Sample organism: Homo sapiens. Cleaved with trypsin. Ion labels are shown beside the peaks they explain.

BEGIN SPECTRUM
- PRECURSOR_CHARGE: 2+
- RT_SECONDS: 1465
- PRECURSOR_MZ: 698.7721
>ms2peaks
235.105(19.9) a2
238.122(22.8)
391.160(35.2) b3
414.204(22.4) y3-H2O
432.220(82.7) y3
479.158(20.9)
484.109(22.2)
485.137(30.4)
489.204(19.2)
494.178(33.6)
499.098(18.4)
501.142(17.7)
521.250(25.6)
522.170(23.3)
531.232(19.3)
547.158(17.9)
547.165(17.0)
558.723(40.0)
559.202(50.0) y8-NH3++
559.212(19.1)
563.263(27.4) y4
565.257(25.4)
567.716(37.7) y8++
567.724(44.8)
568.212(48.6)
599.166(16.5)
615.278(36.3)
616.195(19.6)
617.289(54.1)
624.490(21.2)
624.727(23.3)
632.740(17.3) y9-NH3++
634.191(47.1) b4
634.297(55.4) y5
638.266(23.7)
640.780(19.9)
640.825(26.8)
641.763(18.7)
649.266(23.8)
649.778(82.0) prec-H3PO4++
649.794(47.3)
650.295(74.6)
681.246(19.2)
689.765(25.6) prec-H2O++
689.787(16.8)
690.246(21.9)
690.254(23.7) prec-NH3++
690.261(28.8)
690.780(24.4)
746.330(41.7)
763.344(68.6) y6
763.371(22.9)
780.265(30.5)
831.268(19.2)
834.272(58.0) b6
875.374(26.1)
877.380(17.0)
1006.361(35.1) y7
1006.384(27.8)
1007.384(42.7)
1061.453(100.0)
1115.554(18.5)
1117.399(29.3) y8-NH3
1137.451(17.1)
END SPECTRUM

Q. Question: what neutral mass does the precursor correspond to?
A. Evaluating 2 × (m/z − 1.00728) gives 1395.530 Da.

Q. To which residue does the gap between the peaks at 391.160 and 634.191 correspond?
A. The distance between the peaks is 243.031, which fits the residue mass of tyrosine (Y) with phosphorylation, 243.030.

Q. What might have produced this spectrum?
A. DFQY[Phospho]EAMQER
Chance of being right: 0.90

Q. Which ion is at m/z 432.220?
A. The ion at m/z 432.220 is y3, corresponding to the last 3 residues (QER), charge 1+.

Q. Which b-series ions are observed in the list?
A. b3, b4 and b6.